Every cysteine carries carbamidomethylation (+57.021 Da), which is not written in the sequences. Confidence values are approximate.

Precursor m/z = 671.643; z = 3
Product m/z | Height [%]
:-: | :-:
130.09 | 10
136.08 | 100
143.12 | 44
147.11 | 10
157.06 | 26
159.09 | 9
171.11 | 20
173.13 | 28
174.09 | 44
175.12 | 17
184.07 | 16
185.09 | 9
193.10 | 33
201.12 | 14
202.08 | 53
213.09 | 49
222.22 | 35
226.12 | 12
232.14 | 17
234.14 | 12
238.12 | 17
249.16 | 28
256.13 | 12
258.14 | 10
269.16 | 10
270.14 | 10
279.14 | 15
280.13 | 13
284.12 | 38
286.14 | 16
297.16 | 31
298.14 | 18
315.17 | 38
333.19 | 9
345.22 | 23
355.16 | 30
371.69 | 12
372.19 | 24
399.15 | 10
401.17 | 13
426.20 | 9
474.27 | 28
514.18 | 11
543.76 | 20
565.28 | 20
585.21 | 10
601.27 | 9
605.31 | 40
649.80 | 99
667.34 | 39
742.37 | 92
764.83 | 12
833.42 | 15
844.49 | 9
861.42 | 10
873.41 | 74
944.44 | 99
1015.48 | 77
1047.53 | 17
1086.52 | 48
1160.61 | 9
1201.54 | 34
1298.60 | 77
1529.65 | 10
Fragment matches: y1 +R at 175.12, y2 +G at 232.14, y3 +I at 345.22, y4 +E at 474.27, y5 +M at 605.31, y6 +H at 742.37, y6++ at 371.69, y7 +M at 873.41, y8 +A at 944.44, y9 +A at 1015.48, y10 +A at 1086.52, y10++ at 543.76, y11 +D at 1201.54, y11++ at 601.27, y12 +P at 1298.60, y12++ at 649.80, y14++ +DD at 764.83, b2 +NS at 202.08, b3 +L at 315.17, b4 +G at 372.19, b2-H2O at 184.07, b3-H2O at 297.16, b3-NH3 at 298.14, b4-NH3 at 355.16, a2 at 174.09, int LG-CO at 143.12, int LG at 171.11, int SL-CO at 173.13, int DP-CO at 185.09, int SL at 201.12, int DP at 213.09, int SLG at 258.14, int PDA at 284.12, int GID at 286.14, int DPDA at 399.15, int GIDD at 401.17, int PDAAA at 426.20
Match: NSLGIDDPDAAAMHMEIGR, 0.99
Chemical formula: C82H133N25O30S2 | Monoisotopic mass: 2011.9092 Da | Explained intensity: 72% | Bond coverage: 16 of 18 | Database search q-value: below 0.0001 | From protein: Protein TIC110, chloroplastic (KK1_005562, A0A151U0Y1) | Protein positions: 202-220 | Organism: Cajanus cajan

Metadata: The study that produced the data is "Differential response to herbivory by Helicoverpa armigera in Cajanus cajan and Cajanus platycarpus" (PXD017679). Species of origin: Cajanus cajan. Sample details: material: leaf. Peptides were produced with trypsin as the protease. Acquired on Q Exactive HF.